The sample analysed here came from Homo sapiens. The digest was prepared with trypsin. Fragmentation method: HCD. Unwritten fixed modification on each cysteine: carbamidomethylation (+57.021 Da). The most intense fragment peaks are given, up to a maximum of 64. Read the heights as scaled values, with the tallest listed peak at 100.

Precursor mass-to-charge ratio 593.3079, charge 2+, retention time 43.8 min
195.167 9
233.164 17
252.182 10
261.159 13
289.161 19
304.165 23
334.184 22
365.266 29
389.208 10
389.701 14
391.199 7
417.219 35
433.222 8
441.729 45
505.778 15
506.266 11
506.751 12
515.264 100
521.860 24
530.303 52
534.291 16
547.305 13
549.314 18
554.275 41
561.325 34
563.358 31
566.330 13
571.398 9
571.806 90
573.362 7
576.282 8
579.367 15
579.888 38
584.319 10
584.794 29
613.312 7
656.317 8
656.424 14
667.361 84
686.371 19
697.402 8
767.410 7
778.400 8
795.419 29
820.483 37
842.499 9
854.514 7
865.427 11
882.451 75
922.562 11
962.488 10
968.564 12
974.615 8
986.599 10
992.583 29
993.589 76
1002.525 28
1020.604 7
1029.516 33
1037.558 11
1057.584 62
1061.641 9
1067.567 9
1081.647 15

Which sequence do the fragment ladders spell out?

The precursor, m/z 593.3079 with charge state 2+, has neutral mass 1184.601 Da.

y series, read from the C-terminus, beginning at water plus a proton (19.018):
y2 289.161: +270.143 = tentatively N + R, order unknown
y3 417.219: +128.058 = Q
y4 530.303: +113.084 = L/I
y5 667.361: +137.058 = H
y6 795.419: +128.058 = Q
y7 882.451: +87.032 = S
y8 1029.516: +147.065 = F
From the last y ion up to MH+: 156.09 = tentatively R, or G + V, order unknown

b ladder as read from the N-terminus, with a proton (1.007) as the base:
b2 304.165: +303.158 = tentatively F + R, order unknown
b3 391.199: +87.034 = S
b5 656.317: +265.118 = tentatively H + Q, order unknown

What the steps support is <156.09>FSQHLQ<270.143>; they leave the rest open. Read L as L or I.

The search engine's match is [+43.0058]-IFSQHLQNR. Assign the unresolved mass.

156.09 Da is [+43.0058]-I, whose residues add up to 156.090.
270.143 Da is NR, whose residues add up to 270.144.
The peptide's calculated mass is 1184.605 Da.

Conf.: 99%
Fragment matches:
y2 289.16
y3 417.22
y4 530.30
y5 667.36
y5^2 334.18
y6 795.42
y7 882.45
y7^2 441.73
y8 1029.52
y8^2 515.26
b2 304.17
b3 391.20
b5 656.32
y6-NH3 778.40
y6-NH3^2 389.70
y7-NH3 865.43
y8-NH3^2 506.75
precursor-NH3^2 584.79